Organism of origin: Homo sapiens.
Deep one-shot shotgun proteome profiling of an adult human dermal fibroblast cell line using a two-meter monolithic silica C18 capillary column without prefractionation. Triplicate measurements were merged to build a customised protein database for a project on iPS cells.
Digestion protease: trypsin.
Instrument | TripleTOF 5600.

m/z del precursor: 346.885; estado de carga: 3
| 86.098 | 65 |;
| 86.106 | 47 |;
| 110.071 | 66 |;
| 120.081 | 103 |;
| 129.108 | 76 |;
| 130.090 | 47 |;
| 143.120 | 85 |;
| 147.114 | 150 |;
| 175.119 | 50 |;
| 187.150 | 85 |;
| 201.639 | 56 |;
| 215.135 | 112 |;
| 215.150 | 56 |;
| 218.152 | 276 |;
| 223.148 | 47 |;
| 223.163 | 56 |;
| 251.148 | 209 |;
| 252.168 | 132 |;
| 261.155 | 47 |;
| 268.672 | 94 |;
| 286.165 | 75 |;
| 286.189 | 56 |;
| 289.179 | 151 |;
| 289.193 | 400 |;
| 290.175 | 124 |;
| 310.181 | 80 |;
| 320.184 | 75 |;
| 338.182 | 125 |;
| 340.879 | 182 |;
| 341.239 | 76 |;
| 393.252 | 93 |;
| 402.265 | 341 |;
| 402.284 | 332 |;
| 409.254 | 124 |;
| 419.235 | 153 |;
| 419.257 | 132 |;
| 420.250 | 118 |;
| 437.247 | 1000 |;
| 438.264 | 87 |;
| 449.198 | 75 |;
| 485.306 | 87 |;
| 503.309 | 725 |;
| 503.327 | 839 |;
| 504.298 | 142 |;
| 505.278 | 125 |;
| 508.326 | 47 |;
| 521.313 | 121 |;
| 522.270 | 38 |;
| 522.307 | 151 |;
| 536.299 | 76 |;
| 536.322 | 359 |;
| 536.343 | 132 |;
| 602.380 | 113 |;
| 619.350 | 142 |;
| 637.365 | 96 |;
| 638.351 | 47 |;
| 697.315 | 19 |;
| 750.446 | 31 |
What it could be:
* HLSVVTLAAK 0.90
Modified residues: none
Formula: C47H83N13O13
From protein: COP9 signalosome complex subunit 7a (COPS7A, Q9UBW8)
Location: 98-107
Organism: Homo sapiens
Measured neutral mass: 1037.633 Da
Fragment matches: imm L/I at 86.098, imm H at 110.071, y1 at 147.114, y4^2+ at 201.639, y2 at 218.152, b2 at 251.148, y5^2+ at 252.168, y3 at 289.193, b6-18^2+ at 310.181, b3 at 338.182, precursor-18^3+ at 340.879, y4 at 402.265, a4 at 409.254, b4-18 at 419.235, b4 at 437.247, y5-18 at 485.306, y5 at 503.327, a5 at 508.326, b5 at 536.322, y6 at 602.380, b6-18 at 619.350, b6 at 637.365, b7 at 750.446